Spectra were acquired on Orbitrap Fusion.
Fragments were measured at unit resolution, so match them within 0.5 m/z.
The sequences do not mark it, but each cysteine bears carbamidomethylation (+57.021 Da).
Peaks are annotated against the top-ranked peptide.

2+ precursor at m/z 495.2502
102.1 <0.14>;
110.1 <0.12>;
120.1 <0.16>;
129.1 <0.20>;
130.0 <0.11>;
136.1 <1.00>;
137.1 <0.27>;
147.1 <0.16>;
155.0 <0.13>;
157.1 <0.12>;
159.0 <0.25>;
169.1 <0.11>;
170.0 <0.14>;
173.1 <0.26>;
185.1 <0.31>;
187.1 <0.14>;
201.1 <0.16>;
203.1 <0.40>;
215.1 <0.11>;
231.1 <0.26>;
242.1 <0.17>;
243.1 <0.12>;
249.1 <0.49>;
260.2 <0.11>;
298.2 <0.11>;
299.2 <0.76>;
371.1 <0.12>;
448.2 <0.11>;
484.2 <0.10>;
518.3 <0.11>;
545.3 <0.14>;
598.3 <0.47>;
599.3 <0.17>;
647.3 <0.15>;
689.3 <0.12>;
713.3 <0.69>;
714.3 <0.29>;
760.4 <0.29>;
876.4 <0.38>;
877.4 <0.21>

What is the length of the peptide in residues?
8 amino acid residues.

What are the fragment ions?
y1	185.1
y2	299.2
y5	598.3
y6	713.3
y7	876.4
a2	249.1
imm(Y)	136.1
y5 isotope	599.3
y6 isotope	714.3
y7 isotope	877.4

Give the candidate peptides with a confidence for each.
IYDALDNR[+10.0083] (prob. 0.99)

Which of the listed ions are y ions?
y1, y2, y5, y6 and y7.

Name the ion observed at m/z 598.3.
Assignment for m/z 598.3: y5, i.e. the last 5 residues (ALDNR), charge 1+.